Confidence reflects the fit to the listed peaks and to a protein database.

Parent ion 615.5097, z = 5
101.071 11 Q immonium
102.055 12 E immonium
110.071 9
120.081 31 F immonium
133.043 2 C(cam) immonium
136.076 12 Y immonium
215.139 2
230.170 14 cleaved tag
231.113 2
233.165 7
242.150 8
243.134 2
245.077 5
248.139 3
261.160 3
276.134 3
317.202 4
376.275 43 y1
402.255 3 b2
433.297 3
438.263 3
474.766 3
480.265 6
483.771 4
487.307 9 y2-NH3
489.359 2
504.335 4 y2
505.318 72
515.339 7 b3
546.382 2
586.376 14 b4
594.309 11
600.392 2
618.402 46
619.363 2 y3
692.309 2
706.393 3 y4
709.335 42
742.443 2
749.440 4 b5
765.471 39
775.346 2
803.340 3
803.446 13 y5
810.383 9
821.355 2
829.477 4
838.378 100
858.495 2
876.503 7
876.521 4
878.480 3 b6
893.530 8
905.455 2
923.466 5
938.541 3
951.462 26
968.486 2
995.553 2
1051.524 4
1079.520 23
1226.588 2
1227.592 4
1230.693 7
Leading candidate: (tmt)-TALAYEC(cam)FQDQDNSTLALPSDQK(tmt)
Chance of being right: 0.90
Molecular formula: C127[13C]8H211N31[15N]2O46S; Calculated mass: 3072.5116 Da; Bond coverage: 10 of 22; Species: Homo sapiens; Measured neutral mass: 3072.512 Da; Order not shown by the fragments: T1-A2, C7-L18

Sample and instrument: organism=Homo sapiens. Recorded for this sample: material: esophageal biopsy; multiplexed: Barrett's esophagus, paired adjacent normal and non-Barrett's control biopsies. Peptides were generated by digestion with trypsin. Mass spectrometer: Q Exactive HF-X. Processing: isotope clusters collapsed and converted to charge 1; other peaks left as measured.